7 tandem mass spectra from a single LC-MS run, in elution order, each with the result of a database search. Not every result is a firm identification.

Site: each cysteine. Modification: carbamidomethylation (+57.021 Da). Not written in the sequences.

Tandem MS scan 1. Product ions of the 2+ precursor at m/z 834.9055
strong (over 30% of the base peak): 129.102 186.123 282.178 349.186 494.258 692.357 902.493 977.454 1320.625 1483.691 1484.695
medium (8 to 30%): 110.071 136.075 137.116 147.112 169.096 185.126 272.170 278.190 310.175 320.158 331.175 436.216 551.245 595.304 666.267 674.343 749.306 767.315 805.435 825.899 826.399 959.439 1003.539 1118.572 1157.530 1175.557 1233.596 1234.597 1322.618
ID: GKYSDDTPLPTPSYK - 0.99
Formula: C75H113N17O26; Backbone bonds with an ion: 12 of 14; Protein: Pre-mRNA-splicing factor ATP-dependent RNA helicase PRP16 (DHX38, Q92620); Position in protein: 259-273; Organism: Homo sapiens; Order taken from the database: G1-K2, P12-S13
Peak labels: 147.112 is y1 | 310.175 is y2 | 494.258 is y4 | 595.304 is y5 | 692.357 is y6 | 805.435 is y7 | 902.493 is y8 | 1003.539 is y9 | 1118.572 is y10 | 1233.596 is y11 | 1320.625 is y12 | 1483.691 is y13 | 186.123 is b2 | 349.186 is b3 | 436.216 is b4 | 551.245 is b5 | 666.267 is b6 | 767.315 is b7 | 977.454 is b9 | 1175.557 is b11 | 129.102 is y1-H2O | 674.343 is y6-H2O | 169.096 is b2-NH3 | 331.175 is b3-H2O | 749.306 is b7-H2O | 959.439 is b9-H2O | 1157.530 is b11-H2O | 825.899 is prec-H2O^2 | 826.399 is prec-NH3^2 | 136.075 is immonium Y | 1234.597 is y11 13C | 1484.695 is y13 13C

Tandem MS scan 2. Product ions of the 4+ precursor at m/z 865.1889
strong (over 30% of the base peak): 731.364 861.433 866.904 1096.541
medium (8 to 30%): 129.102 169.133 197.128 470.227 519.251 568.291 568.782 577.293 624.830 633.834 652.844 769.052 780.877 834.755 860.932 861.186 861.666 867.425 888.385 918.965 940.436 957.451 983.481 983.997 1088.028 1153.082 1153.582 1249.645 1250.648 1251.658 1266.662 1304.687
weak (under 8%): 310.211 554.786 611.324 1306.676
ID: QKKEGEEQPVLPEETESSKPGPSAHDLAAQLK - 0.60
Peak labels: 1304.687 is y13 | 652.844 is y13^2 | 918.965 is y18^2 | 983.481 is y19^2 | 1096.541 is y21^2 | 731.364 is y21^3 | 1153.082 is y22^2 | 769.052 is y22^3 | 957.451 is b8 | 1153.582 is b10 | 577.293 is b10^2 | 1266.662 is b11 | 633.834 is b11^2 | 129.102 is y1-H2O | 1088.028 is y21-NH3^2 | 1306.676 is y25-NH3^2 | 940.436 is b8-NH3 | 470.227 is b8-H2O^2 | 519.251 is b9-NH3^2 | 568.291 is b10-H2O^2 | 568.782 is b10-NH3^2 | 1249.645 is b11-NH3 | 624.830 is b11-H2O^2 | 860.932 is prec-NH3^4 | 169.133 is int PV-CO | 197.128 is int PV | 310.211 is int PVL | 861.186 is prec-NH3^4 13C | 861.433 is prec-NH3^4 13C2 | 1250.648 is b11-NH3 13C | 1251.658 is b11-NH3 13C2

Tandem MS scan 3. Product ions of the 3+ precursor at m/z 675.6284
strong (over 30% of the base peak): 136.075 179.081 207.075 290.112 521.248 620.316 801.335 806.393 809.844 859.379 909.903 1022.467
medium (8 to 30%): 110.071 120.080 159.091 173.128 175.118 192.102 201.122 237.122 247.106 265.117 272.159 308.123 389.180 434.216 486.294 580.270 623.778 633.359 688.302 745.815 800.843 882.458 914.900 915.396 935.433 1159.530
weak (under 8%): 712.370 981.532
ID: [+43.0058]-YTVQDESHSEWVSCVR - 0.99
Formula: C85H125N25O31S; Backbone bonds with an ion: 14 of 15; Protein: Small ribosomal subunit protein RACK1 (RACK1, P63244); Position in protein: 140-155; Organism: Homo sapiens; Order taken from the database: C14-V15
Peak labels: 175.118 is y1 | 434.216 is y3 | 521.248 is y4 | 620.316 is y5 | 806.393 is y6 | 935.433 is y7 | 1022.467 is y8 | 1159.530 is y9 | 580.270 is y9^2 | 623.778 is y10^2 | 688.302 is y11^2 | 745.815 is y12^2 | 809.844 is y13^2 | 859.379 is y14^2 | 909.903 is y15^2 | 207.075 is b1 | 308.123 is b2 | 800.843 is y13-H2O^2 | 801.335 is y13-NH3^2 | 290.112 is b2-H2O | 389.180 is b3-H2O | 179.081 is a1 | 173.128 is int TV-CO | 201.122 is int TV | 110.071 is immonium H | 136.075 is immonium Y | 159.091 is immonium W

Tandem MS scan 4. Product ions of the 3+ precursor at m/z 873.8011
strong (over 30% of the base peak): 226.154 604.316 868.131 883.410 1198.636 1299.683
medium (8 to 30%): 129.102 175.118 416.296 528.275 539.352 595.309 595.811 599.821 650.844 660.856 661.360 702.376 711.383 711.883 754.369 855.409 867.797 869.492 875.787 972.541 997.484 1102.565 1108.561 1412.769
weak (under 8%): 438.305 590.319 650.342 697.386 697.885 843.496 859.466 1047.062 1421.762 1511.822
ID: RLEEPEEPKVLTPEEQLADKLR - 0.99
Formula: C114H191N31O39; Backbone bonds with an ion: 11 of 21; Protein: Eukaryotic translation initiation factor 3 subunit J (EIF3J, O75822); Position in protein: 98-119; Organism: Homo sapiens; Order taken from the database: R1-E4, P5-E6, P8-K9, P13-E14, Q16-D19, K20-L21
Peak labels: 175.118 is y1 | 416.296 is y3 | 843.496 is y7 | 972.541 is y8 | 1198.636 is y10 | 599.821 is y10^2 | 1299.683 is y11 | 650.342 is y11^2 | 1412.769 is y12 | 1511.822 is y13 | 528.275 is b4 | 754.369 is b6 | 883.410 is b7 | 1108.561 is b9 | 604.316 is b10^2 | 660.856 is b11^2 | 1421.762 is b12 | 711.383 is b12^2 | 697.885 is y12-H2O^2 | 595.309 is b10-H2O^2 | 702.376 is b12-H2O^2 | 867.797 is prec-H2O^3 | 868.131 is prec-NH3^3 | 226.154 is int PK | 438.305 is int PKVL | 539.352 is int PKVLT | 595.811 is b10-H2O^2 13C | 650.844 is y11^2 13C | 661.360 is b11^2 13C | 711.883 is b12^2 13C

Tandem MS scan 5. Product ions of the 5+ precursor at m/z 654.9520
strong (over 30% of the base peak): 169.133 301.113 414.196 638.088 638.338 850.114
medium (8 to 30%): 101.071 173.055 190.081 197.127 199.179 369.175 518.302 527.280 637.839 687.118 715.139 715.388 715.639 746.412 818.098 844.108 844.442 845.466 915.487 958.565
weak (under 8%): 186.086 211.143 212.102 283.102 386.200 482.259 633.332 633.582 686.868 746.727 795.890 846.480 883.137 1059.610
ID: DGQILPVPNVVVRDVACGANHTLVLDSQKR - 0.90
Formula: C140H236N44O44S; Backbone bonds with an ion: 12 of 29; Protein: Protein RCC2 (RCC2, Q9P258); Position in protein: 321-350; Organism: Homo sapiens; Order taken from the database: D1-G2, P8-V10, V11-H21, L23-V24, S27-R30
Peak labels: 518.302 is y4 | 633.332 is y5 | 746.412 is y6 | 958.565 is y8 | 1059.610 is y9 | 746.727 is y20^3 | 850.114 is y23^3 | 883.137 is y24^3 | 915.487 is y25^3 | 173.055 is b2 | 301.113 is b3 | 414.196 is b4 | 527.280 is b5 | 283.102 is b3-H2O | 386.200 is a4 | 169.133 is int PV-CO | 186.086 is int GQ | 197.127 is int PV | 211.143 is int LP | 212.102 is int PN | 101.071 is immonium Q

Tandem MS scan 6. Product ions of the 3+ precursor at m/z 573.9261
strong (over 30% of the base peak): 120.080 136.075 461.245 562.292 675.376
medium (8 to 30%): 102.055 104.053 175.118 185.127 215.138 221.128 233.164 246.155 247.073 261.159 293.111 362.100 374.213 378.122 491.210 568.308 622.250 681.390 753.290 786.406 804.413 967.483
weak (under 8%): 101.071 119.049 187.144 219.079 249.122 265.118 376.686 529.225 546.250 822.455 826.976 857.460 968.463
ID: LFDDMMYELTSQAR - 0.99
Formula: C74H114N18O25S2; Backbone bonds with an ion: 11 of 13; Protein: FIGNL1-interacting regulator of recombination and mitosis (FIRRM, Q9NSG2); Position in protein: 26-39; Organism: Homo sapiens; Order taken from the database: L1-F2
Peak labels: 175.118 is y1 | 246.155 is y2 | 374.213 is y3 | 461.245 is y4 | 562.292 is y5 | 675.376 is y6 | 804.413 is y7 | 967.483 is y8 | 261.159 is b2 | 491.210 is b4 | 622.250 is b5 | 753.290 is b6 | 786.406 is y7-H2O | 233.164 is a2 | 187.144 is int LT-CO | 215.138 is int LT | 219.079 is int DM-CO | 247.073 is int DM | 265.118 is int YE-CO | 293.111 is int YE | 362.100 is int DDM | 101.071 is immonium Q | 102.055 is immonium E | 104.053 is immonium M | 120.080 is immonium F | 136.075 is immonium Y

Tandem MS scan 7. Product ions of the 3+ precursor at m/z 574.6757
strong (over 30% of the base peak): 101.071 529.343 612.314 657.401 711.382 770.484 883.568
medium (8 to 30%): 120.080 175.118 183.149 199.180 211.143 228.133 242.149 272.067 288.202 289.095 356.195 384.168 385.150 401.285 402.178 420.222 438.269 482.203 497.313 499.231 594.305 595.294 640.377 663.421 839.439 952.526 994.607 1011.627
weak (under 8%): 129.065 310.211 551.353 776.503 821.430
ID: QCLPLVQLIQQLLR - 0.90
Formula: C77H136N22O20S; Backbone bonds with an ion: 12 of 13; Protein: E3 ubiquitin-protein ligase HERC2 (HERC2, O95714); Position in protein: 1004-1017; Organism: Homo sapiens; Order taken from the database: Q1-C2
Peak labels: 175.118 is y1 | 288.202 is y2 | 401.285 is y3 | 529.343 is y4 | 657.401 is y5 | 770.484 is y6 | 883.568 is y7 | 1011.627 is y8 | 289.095 is b2 | 402.178 is b3 | 499.231 is b4 | 612.314 is b5 | 711.382 is b6 | 839.439 is b7 | 952.526 is b8 | 640.377 is y5-NH3 | 994.607 is y8-NH3 | 272.067 is b2-NH3 | 384.168 is b3-H2O | 385.150 is b3-NH3 | 482.203 is b4-NH3 | 594.305 is b5-H2O | 595.294 is b5-NH3 | 821.430 is b7-H2O | 101.071 is a1 | 183.149 is int LP-CO | 211.143 is int LP | 228.133 is int VQ | 242.149 is int QL | 310.211 is int PLV | 438.269 is int PLVQ | 551.353 is int PLVQL

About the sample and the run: The specimen is from Homo sapiens. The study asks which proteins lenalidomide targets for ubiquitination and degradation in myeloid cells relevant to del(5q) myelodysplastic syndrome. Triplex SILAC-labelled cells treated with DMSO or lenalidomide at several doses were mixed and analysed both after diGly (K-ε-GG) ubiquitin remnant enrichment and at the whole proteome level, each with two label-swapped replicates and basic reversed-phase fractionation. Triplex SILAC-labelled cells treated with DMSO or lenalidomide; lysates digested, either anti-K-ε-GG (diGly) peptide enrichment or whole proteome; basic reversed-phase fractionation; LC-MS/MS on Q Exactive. Sample details: extract: whole proteome; method: triplex SILAC (light/medium/heavy), basic reversed-phase fractionation, Q Exactive; silac mix: light lenalidomide 1 uM, medium lenalidomide 10 uM, heavy DMSO; fraction: 19. The proteins were cleaved with trypsin. The experiment used HCD for fragmentation.